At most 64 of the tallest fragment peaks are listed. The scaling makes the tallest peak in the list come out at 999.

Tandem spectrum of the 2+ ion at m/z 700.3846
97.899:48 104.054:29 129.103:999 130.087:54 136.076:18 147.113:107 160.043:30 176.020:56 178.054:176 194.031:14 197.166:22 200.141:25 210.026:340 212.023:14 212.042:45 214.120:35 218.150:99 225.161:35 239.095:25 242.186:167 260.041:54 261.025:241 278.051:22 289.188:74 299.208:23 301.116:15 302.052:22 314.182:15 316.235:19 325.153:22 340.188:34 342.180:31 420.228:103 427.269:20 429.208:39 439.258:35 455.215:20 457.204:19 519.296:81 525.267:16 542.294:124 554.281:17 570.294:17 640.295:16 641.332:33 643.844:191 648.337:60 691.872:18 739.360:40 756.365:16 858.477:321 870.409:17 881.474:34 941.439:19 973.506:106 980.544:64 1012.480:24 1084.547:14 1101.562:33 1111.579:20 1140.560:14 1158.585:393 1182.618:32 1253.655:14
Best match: LKGQDPLEVMAAK
Assignment confidence: 99%
Elemental formula: C61H106N16O19S | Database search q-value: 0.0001 | Observed mass: 1398.755 Da
Assignments:
ion	m/z
y(1)	147.113
y(2)	218.150
y(3)	289.188
y(4)	420.228
y(5)	519.296
y(6)	648.337
y(8)	858.477
y(9)	973.506
y(10)	1101.562
y(11)	1158.585
y(12)(2+)	643.844
b(2)	242.186
b(3)	299.208
b(4)	427.269
b(5)	542.294
b(8)	881.474
b(9)	980.544
b(10)	1111.579
b(11)	1182.618
b(12)	1253.655
y(1)-H2O	129.103
y(1)-NH3	130.087
y(2)-H2O	200.141
b(2)-NH3	225.161
b(5)-NH3	525.267
parent-NH3(2+)	691.872
int(GQD)	301.116
int(KGQ)	314.182
int(PLE)	340.188
int(KGQD)	429.208
int(PLEV)	439.258
int(DPLE)	455.215
int(PLEVM)	570.294
int(PLEVMA)	641.332
immonium M	104.054

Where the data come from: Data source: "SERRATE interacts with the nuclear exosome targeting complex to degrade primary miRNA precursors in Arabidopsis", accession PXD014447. Derived from Arabidopsis thaliana. The protein sample was treated with trypsin for digestion. MS/MS acquired on Q Exactive.